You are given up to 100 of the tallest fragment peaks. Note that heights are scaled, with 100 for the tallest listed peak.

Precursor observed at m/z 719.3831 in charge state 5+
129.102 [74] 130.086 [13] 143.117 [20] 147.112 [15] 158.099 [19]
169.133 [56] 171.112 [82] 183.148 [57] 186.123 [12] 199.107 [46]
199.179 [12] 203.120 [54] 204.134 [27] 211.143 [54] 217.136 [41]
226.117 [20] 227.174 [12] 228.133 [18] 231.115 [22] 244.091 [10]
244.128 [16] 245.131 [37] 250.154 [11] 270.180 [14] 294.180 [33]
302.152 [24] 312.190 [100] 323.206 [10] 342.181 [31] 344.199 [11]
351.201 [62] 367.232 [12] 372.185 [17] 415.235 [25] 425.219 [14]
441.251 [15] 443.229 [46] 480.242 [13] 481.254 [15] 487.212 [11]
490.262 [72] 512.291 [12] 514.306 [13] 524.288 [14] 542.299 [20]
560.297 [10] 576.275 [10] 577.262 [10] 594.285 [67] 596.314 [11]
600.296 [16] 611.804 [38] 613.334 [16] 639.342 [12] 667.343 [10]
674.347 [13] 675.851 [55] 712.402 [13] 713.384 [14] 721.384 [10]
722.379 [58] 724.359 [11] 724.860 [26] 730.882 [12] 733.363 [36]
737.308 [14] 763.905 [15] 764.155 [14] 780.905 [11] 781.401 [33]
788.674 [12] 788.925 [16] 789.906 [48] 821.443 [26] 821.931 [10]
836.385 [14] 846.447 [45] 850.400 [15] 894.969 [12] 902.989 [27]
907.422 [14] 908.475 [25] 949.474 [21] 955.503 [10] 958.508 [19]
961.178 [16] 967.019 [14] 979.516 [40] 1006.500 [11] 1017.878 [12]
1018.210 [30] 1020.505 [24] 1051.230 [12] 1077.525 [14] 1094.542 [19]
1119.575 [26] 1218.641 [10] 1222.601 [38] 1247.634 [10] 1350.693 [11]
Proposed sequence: TPLMVAVLNNHEELVQLLLDKGADASVKNEFGK (confidence 0.99)
Mods: none | Molecular formula: C159H262N42O50S | Explained intensity: 79% | Cleavages seen: 25 of 32 | Protein: Fibronectin type 3 and ankyrin repeat domains protein 1 (FANK1, Q8TC84) | Location: 280-312 | Organism: Homo sapiens | Order not fixed by the main ion series: T1-P2, L8-E13, G22-A23
Peak annotations: y1-H2O = 129.102; y1-NH3 = 130.086; y1 = 147.112; a2 = 171.112; int. PL-CO = 183.148; y2-H2O = 186.123; b2 = 199.107; int. LL-CO = 199.179; int. MV-CO = 203.120; y2 = 204.134; int. PL = 211.143; int. LM-CO = 217.136; int. LL = 227.174; int. LN = 228.133; int. MV = 231.115; int. NE = 244.091; int. DK = 244.128; int. LM = 245.131; int. VAV = 270.180; b3-H2O = 294.180; int. MVA = 302.152; b3 = 312.190; int. PLM = 342.181; int. LMV = 344.199; y3 = 351.201; int. KNE = 372.185; a4 = 415.235; b4-H2O = 425.219; int. PLMV = 441.251; b4 = 443.229; y4 = 480.242; y9-H2O^2 = 481.254; y9^2 = 490.262; int. PLMVA = 512.291; a5 = 514.306; b5-H2O = 524.288; b5 = 542.299; y5-H2O = 576.275; y5-NH3 = 577.262; y5 = 594.285; y12^2 = 611.804; b6 = 613.334; y13-NH3^2 = 667.343; y13^2 = 675.851; b7 = 712.402; y6 = 722.379; y14-H2O^2 = 724.359; b13^2 = 724.860; y14^2 = 733.363; y15-H2O^2 = 780.905; b14^2 = 781.401; y15^2 = 789.906; y7 = 821.443; b15-H2O^2 = 821.931; y16^2 = 846.447; b16^2 = 894.969; y17^2 = 902.989; y8 = 908.475; y18-NH3^2 = 958.508; y18^2 = 967.019; y9 = 979.516; y28^3 = 1017.878; y28^3 13C = 1018.210; y10-NH3 = 1077.525; y10 = 1094.542; y12 = 1222.601; y13 = 1350.693

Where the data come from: Sample organism: Homo sapiens. The digest was prepared with trypsin. MS/MS fragmentation: HCD.